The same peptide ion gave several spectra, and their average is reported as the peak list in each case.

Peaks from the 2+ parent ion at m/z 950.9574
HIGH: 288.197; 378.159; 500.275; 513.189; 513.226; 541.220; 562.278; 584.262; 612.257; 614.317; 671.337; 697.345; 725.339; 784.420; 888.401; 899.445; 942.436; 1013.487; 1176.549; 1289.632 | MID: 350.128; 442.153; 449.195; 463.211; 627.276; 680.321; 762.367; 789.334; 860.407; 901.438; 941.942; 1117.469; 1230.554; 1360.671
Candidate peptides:
1. VYDYALYNDLGNPDLR	99%
Formula: C86H125N21O28
Monoisotopic mass: 1899.9003 Da
Intensity explained: 92%
Bond coverage: 11 of 15
Residues the ladder does not order: V1-D3, P13-D14, L15-R16
Peak labels:
m/z 500.275: y4
m/z 1013.487: y9
m/z 671.337: y6
m/z 1176.549: y10
m/z 725.339: b6
m/z 612.257: b5
m/z 899.445: y8
m/z 378.159: b3
m/z 1289.632: y11
m/z 784.420: y7
m/z 513.189: int. YDYA
m/z 888.401: b7
m/z 614.317: y5
m/z 541.220: b4
m/z 513.226: a4
m/z 942.436: parent-NH3(2+)
m/z 584.262: a5
m/z 697.345: a6
m/z 288.197: y2
m/z 1360.671: y12
m/z 350.128: int. DYA
m/z 463.211: int. DYAL
m/z 442.153: int. YDY
m/z 1117.469: b9
m/z 762.367: y13(2+)
m/z 941.942: parent-H2O(2+)
m/z 860.407: a7
m/z 1230.554: b10

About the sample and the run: Sample origin: Zea mays. The data were collected using CID fragmentation.